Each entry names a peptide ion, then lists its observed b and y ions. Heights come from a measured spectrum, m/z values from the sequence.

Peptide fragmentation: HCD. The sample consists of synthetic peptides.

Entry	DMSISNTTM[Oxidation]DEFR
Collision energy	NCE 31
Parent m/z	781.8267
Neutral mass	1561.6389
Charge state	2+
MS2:
175.119 86.9 (y(1))
247.075 83.5 (b(2))
322.187 21.3 (y(2))
334.107 67.4 (b(3))
407.674 1.9 (y(6)^2+)
451.230 22.9 (y(3))
515.219 3.9 (y(8)^2+)
534.223 17.4 (b(5))
558.735 3.9 (y(9)^2+)
566.257 12.8 (y(4))
615.277 7.9 (y(10)^2+)
713.292 7.1 (y(5))
749.313 0.5 (b(7))
814.340 23.1 (y(6))
915.388 21.1 (y(7))
1029.431 20.4 (y(8))
1116.463 100.0 (y(9))
1229.547 7.4 (y(10))
1316.579 3.5 (y(11))

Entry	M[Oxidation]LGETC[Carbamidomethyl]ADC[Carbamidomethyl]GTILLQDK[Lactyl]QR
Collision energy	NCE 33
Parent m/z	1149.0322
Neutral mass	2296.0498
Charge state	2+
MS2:
175.119 38.2 (y(1))
261.127 48.5 (b(2))
303.178 13.5 (y(2))
318.148 19.0 (b(3))
447.191 16.5 (b(4))
503.294 59.1 (y(3))
548.238 7.7 (b(5))
618.321 44.6 (y(4))
746.379 67.1 (y(5))
859.463 81.3 (y(6))
972.547 100.0 (y(7))
1018.972 4.8 (y(17)^2+)
1085.631 36.7 (y(8))
1186.679 18.4 (y(9))
1243.700 48.0 (y(10))

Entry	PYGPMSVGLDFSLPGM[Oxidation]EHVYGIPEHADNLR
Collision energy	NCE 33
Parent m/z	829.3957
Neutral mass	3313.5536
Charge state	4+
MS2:
175.119 14.1 (y(1))
261.123 10.4 (b(2))
288.203 2.2 (y(2))
318.145 16.1 (b(3))
363.188 21.8 (y(6)^2+)
402.246 24.9 (y(3))
415.198 3.6 (b(4))
427.709 1.9 (y(7)^2+)
476.236 40.6 (y(8)^2+)
517.273 11.6 (y(4))
532.778 1.1 (y(9)^2+)
546.238 18.8 (b(5))
588.310 31.3 (y(5))
618.625 2.0 (y(16)^3+)
633.270 16.4 (b(6))
642.820 3.4 (y(11)^2+)
650.976 18.2 (y(17)^3+)
688.670 1.2 (y(18)^3+)
692.354 1.2 (y(12)^2+)
725.369 27.4 (y(6))
732.339 10.5 (b(7))
760.884 5.1 (y(13)^2+)
789.360 9.9 (b(8))
825.405 4.7 (y(14)^2+)
854.411 7.8 (y(7))
898.923 2.3 (y(15)^2+)
902.444 7.6 (b(9))
927.434 4.1 (y(16)^2+)
933.437 2.5 (b(26)^3+)
951.464 100.0 (y(8))
966.437 1.2 (b(18)^2+)
967.462 6.7 (y(26)^3+)
975.960 63.0 (y(17)^2+)
1017.471 30.6 (b(10))
1032.502 6.8 (y(18)^2+)
1064.548 6.3 (y(9))
1076.018 7.4 (y(19)^2+)
1121.570 29.6 (y(10))
1149.552 3.8 (y(20)^2+)
1164.539 3.1 (b(11))
1207.066 4.2 (y(21)^2+)
1251.571 5.0 (b(12))
1284.633 44.8 (y(11))
1292.118 2.0 (y(23)^2+)
1295.603 1.5 (b(24)^2+)
1364.656 1.7 (b(13))
1383.702 15.6 (y(12))
1399.651 1.4 (b(26)^2+)
1520.760 7.0 (y(13))
1649.803 1.9 (y(14))
1950.913 1.3 (y(17))

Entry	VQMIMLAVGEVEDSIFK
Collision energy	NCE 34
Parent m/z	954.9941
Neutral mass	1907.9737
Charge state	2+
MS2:
147.113 5.9 (y(1))
228.134 100.0 (b(2))
294.181 15.8 (y(2))
359.175 51.1 (b(3))
407.265 4.9 (y(3))
472.259 14.9 (b(4))
494.297 18.3 (y(4))
603.299 5.7 (b(5))
609.324 10.4 (y(5))
716.383 2.2 (b(6))
738.367 11.6 (y(6))
787.420 3.3 (b(7))
837.435 10.5 (y(7))
966.478 6.6 (y(8))
1023.499 45.3 (y(9))
1122.568 30.4 (y(10))
1193.605 33.0 (y(11))
1306.689 18.5 (y(12))
1437.729 19.6 (y(13))
1550.813 6.5 (y(14))
1681.854 4.3 (y(15))

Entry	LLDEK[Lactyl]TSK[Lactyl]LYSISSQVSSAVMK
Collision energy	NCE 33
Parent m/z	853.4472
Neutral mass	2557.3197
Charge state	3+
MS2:
147.113 34.8 (y(1))
227.175 16.4 (b(2))
278.153 25.7 (y(2))
342.202 13.2 (b(3))
377.222 20.4 (y(3))
448.259 10.6 (y(4))
471.245 4.8 (b(4))
535.291 21.2 (y(5))
622.323 49.3 (y(6))
671.361 12.4 (b(5))
721.391 43.6 (y(7))
772.409 18.3 (b(6))
849.450 19.2 (y(8))
859.441 16.1 (b(7))
936.482 38.0 (y(9))
1012.525 6.4 (b(17)^2+)
1023.514 100.0 (y(10))
1059.557 40.5 (b(8))
1136.598 24.4 (y(11))
1172.641 30.5 (b(9))
1223.630 29.5 (y(12))
1386.693 13.6 (y(13))

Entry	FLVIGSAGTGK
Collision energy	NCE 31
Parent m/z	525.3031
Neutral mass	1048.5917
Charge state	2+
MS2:
147.113 35.2 (y(1))
204.134 39.6 (y(2))
261.160 100.0 (b(2))
305.182 5.7 (y(3))
360.228 18.5 (b(3))
362.203 9.6 (y(4))
433.241 8.0 (y(5))
520.273 7.6 (y(6))
577.294 65.5 (y(7))
690.378 57.8 (y(8))
902.531 8.8 (y(10))
903.493 0.4 (b(10))

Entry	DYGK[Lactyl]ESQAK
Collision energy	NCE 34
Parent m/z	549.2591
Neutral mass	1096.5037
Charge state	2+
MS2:
147.113 22.7 (y(1))
218.150 14.6 (y(2))
279.098 15.9 (b(2))
336.119 3.5 (b(3))
346.208 4.8 (y(3))
381.703 3.8 (y(6)^2+)
410.214 3.9 (y(7)^2+)
433.241 26.5 (y(4))
562.283 40.2 (y(5))
762.399 11.9 (y(6))
819.421 100.0 (y(7))

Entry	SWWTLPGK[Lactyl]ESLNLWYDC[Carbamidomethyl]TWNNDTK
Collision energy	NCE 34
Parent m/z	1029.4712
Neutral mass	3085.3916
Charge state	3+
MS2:
147.113 88.3 (y(1))
248.160 55.9 (y(2))
274.119 24.5 (b(2))
363.187 22.8 (y(3))
477.230 72.2 (y(4))
591.273 100.0 (y(5))
777.353 70.8 (y(6))
878.400 32.1 (y(7))
967.478 78.4 (b(15)^2+)
1038.431 31.6 (y(8))

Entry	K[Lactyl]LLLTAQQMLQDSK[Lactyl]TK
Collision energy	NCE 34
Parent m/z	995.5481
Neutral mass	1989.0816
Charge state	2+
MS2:
147.113 10.7 (y(1))
248.160 9.6 (y(2))
314.207 69.6 (b(2))
427.292 100.0 (b(3))
448.277 8.0 (y(3))
535.309 29.2 (y(4))
540.376 5.9 (b(4))
650.336 23.3 (y(5))
778.394 19.0 (y(6))
891.478 26.0 (y(7))
895.490 2.5 (y(15)^2+)
1022.519 23.3 (y(8))
1150.577 14.4 (y(9))
1278.636 15.6 (y(10))
1349.673 33.3 (y(11))
1450.721 50.1 (y(12))
1563.805 18.0 (y(13))
1676.889 13.7 (y(14))

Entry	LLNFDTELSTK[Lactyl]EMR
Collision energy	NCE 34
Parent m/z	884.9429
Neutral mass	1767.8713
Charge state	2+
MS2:
175.119 31.4 (y(1))
227.175 50.6 (b(2))
306.159 28.1 (y(2))
341.218 47.3 (b(3))
435.202 13.5 (y(3))
488.287 3.3 (b(4))
603.314 3.7 (b(5))
635.318 16.1 (y(4))
704.361 1.5 (b(6))
736.366 29.4 (y(5))
823.398 94.6 (y(6))
833.404 3.0 (b(7))
936.482 75.0 (y(7))
1065.525 47.0 (y(8))
1166.572 87.7 (y(9))
1281.599 100.0 (y(10))
1428.667 50.0 (y(11))
1542.710 36.4 (y(12))
1655.795 2.0 (y(13))

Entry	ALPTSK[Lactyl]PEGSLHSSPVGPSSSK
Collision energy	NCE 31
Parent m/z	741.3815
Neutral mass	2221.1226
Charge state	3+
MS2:
147.113 11.9 (y(1))
161.092 0.2 (y(3)^2+)
185.128 24.3 (b(2))
234.145 7.2 (y(2))
282.181 0.7 (b(3))
321.177 6.1 (y(3))
379.706 1.4 (y(8)^2+)
408.209 2.6 (y(4))
423.222 0.1 (y(9)^2+)
470.261 1.8 (b(5))
505.262 7.4 (y(5))
520.767 0.1 (b(10)^2+)
535.267 12.7 (y(11)^2+)
562.283 23.0 (y(6))
591.809 0.4 (y(12)^2+)
635.325 0.5 (y(13)^2+)
645.838 0.5 (b(12)^2+)
661.352 2.6 (y(7))
663.836 7.1 (y(14)^2+)
670.377 1.9 (b(6))
728.357 4.9 (y(15)^2+)
732.870 3.5 (b(14)^2+)
758.404 27.3 (y(8))
776.884 100.0 (y(16)^2+)
781.396 0.4 (b(15)^2+)
845.436 23.3 (y(9))
859.441 1.2 (b(17)^2+)
876.942 5.4 (y(17)^2+)
920.458 29.0 (y(18)^2+)
932.468 25.5 (y(10))
951.484 2.5 (b(19)^2+)
953.494 1.3 (b(9))
970.982 16.5 (y(19)^2+)
1019.508 28.1 (y(20)^2+)
1069.527 12.6 (y(11))
1182.611 2.2 (y(12))
1269.643 0.7 (y(13))
1326.665 4.2 (y(14))
1455.707 0.9 (y(15))
1552.760 14.1 (y(16))

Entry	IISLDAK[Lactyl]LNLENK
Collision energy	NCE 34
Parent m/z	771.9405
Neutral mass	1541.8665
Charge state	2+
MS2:
147.113 26.2 (y(1))
227.175 80.8 (b(2))
261.156 35.5 (y(2))
314.207 43.5 (b(3))
390.198 17.9 (y(3))
501.285 8.6 (y(8)^2+)
503.282 29.2 (y(4))
542.318 2.8 (b(5))
613.356 4.6 (b(6))
617.325 52.9 (y(5))
730.409 53.2 (y(6))
930.525 33.8 (y(7))
1001.563 41.3 (y(8))
1116.589 83.6 (y(9))
1229.674 24.4 (y(10))
1316.706 100.0 (y(11))
1429.790 5.0 (y(12))

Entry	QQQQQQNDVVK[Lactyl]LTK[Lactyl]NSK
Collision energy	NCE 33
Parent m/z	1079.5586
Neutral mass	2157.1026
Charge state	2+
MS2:
147.113 13.0 (y(1))
234.145 14.3 (y(2))
257.124 55.8 (b(2))
348.188 34.8 (y(3))
385.183 39.2 (b(3))
513.242 13.9 (b(4))
548.304 50.5 (y(4))
649.352 100.0 (y(5))
762.436 72.7 (y(6))
962.552 78.8 (y(7))
1061.620 39.5 (y(8))
1160.688 10.6 (y(9))
1275.715 13.5 (y(10))
1389.758 27.9 (y(11))
1517.817 11.1 (y(12))
1645.875 8.7 (y(13))

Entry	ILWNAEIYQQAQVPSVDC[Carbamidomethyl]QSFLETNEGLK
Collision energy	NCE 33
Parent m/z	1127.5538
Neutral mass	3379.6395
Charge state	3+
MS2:
147.113 100.0 (y(1))
598.335 55.0 (b(5))
727.377 48.3 (b(6))
840.461 61.1 (b(7))
912.428 83.3 (y(16)^2+)
1050.547 60.8 (y(9))
1137.579 82.1 (y(10))
1330.679 96.4 (b(11))